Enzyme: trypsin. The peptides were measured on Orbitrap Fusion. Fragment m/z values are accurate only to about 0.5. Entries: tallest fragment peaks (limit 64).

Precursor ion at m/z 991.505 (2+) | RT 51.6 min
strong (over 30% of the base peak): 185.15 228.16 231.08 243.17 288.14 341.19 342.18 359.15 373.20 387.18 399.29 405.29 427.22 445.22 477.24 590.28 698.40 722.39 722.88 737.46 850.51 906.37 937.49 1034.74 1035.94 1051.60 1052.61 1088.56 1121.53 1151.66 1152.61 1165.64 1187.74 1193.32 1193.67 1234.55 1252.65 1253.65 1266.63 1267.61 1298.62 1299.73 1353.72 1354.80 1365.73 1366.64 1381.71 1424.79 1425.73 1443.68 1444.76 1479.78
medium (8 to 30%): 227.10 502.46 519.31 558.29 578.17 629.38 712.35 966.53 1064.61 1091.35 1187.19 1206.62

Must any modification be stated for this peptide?
Negative.

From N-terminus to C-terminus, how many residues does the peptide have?
Peptide length = 18 residues.

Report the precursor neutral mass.
Using (m/z − 1.00728) × 2, the mass is 1980.995 Da.

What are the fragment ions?
243.17 b2 | 427.22 b4-H2O | 445.22 b4 | 477.24 y4 | 558.29 b5 | 590.28 y5 | 629.38 b6 | 712.35 b7-H2O | 737.46 y6 | 937.49 y8 | 1052.61 y9 | 1165.64 y10 | 1252.65 y11 | 1253.65 y11 M+1 | 1353.72 y12 | 1354.80 y12 M+1 | 1424.79 y13 | 1425.73 y13 M+1

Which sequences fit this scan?
ELSDLATSLDTVFLNSEK, probability 99%

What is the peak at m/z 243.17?
m/z 243.17: b2, the first 2 residues (EL), charge 1+.

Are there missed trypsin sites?
Zero.

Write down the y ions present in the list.
y4, y5, y6, y8, y9, y10, y11, y12 and y13.

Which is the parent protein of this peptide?
Uncharacterized protein (Nmar_0612, A9A379), residues 136 to 153.